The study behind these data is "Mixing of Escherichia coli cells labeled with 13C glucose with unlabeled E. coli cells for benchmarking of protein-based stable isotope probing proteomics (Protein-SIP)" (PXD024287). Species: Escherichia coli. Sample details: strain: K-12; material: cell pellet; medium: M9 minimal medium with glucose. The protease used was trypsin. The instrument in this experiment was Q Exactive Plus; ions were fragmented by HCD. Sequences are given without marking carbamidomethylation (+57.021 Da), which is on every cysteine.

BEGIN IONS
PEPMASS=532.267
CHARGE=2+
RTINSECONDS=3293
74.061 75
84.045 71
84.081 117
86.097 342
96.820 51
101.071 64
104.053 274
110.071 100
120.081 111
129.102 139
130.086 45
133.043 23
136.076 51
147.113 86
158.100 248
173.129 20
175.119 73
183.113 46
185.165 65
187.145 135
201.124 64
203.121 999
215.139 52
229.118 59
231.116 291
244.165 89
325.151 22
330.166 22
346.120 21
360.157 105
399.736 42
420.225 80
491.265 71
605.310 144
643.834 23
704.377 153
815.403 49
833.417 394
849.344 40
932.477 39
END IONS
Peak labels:
m/z 203.121: a2
m/z 833.417: y7
m/z 86.097: imm. L/I
m/z 231.116: b2
m/z 104.053: imm. M
m/z 704.377: y6
m/z 605.310: y5
m/z 129.102: y1-H2O
m/z 84.081: imm. K-NH3
m/z 360.157: b3
m/z 147.113: y1
m/z 420.225: y3
m/z 491.265: y4
m/z 84.045: imm. E-H2O
m/z 201.124: internal VE-CO
m/z 229.118: internal VE
m/z 815.403: y7-H2O
m/z 130.086: y1-NH3
m/z 133.043: imm. C(cam)
m/z 346.120: internal NAC
Proposed peptides:
  MVEVNACLK [99%]
Calculated mass: 1062.5202 Da | Bonds covered: 6 of 8 | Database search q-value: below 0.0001 | Source protein: Phosphoenolpyruvate carboxylase (ppc, Q8X743) | Position in protein: 151-159 | Protein's organism: Escherichia coli | Neutral mass: 1062.519 Da | Order not fixed by the main ion series: M1-V2, C7-L8